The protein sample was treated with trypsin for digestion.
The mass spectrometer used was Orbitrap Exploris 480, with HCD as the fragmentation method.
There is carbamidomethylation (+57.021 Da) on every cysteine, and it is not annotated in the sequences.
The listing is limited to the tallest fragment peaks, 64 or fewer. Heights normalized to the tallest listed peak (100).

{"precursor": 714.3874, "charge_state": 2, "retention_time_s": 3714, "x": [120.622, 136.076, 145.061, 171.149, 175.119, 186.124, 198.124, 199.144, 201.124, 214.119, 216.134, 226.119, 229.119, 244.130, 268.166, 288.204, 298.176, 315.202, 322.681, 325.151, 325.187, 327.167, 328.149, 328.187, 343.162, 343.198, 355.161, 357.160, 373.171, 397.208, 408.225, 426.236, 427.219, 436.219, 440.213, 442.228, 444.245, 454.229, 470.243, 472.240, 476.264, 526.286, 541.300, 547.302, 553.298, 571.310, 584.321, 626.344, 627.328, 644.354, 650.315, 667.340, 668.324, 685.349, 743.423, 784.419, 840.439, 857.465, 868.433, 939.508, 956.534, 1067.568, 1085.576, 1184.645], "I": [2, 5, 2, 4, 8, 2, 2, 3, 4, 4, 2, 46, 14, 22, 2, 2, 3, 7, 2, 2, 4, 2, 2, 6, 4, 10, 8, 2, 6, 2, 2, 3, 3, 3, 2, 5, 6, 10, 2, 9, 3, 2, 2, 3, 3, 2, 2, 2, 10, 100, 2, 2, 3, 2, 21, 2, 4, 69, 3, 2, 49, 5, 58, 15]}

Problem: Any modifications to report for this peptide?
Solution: None to report.

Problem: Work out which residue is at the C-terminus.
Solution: R, that is, arginine.

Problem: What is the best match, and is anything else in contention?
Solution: GSVVEVNVPAGMLR
P(correct): 0.99

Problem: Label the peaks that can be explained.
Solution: 175.119 y1, 288.204 y2, 476.264 y4, 547.302 y5, 644.354 y6, 743.423 y7, 857.465 y8, 956.534 y9, 1085.576 y10, 1184.645 y11, 145.061 b2, 244.130 b3, 343.198 b4, 472.240 b5, 571.310 b6, 685.349 b7, 784.419 b8, 627.328 y6-NH3, 840.439 y8-NH3, 939.508 y9-NH3, 1067.568 y10-H2O, 226.119 b3-H2O, 325.187 b4-H2O, 454.229 b5-H2O, 553.298 b6-H2O, 667.340 b7-H2O, 668.324 b7-NH3, 216.134 a3, 315.202 a4, 444.245 a5, 171.149 internal VV-CO, 186.124 internal VN-CO, 199.144 internal VV, 201.124 internal VE-CO, 214.119 internal VN, 229.119 internal VE, 268.166 internal VPA, 325.151 internal EVN-H2O, 328.187 internal VVE, 343.162 internal EVN, 357.160 internal PAGM, 442.228 internal VEVN, 470.243 internal PAGML

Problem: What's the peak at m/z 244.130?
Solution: m/z 244.130: b3, the first 3 residues (GSV), charge 1+.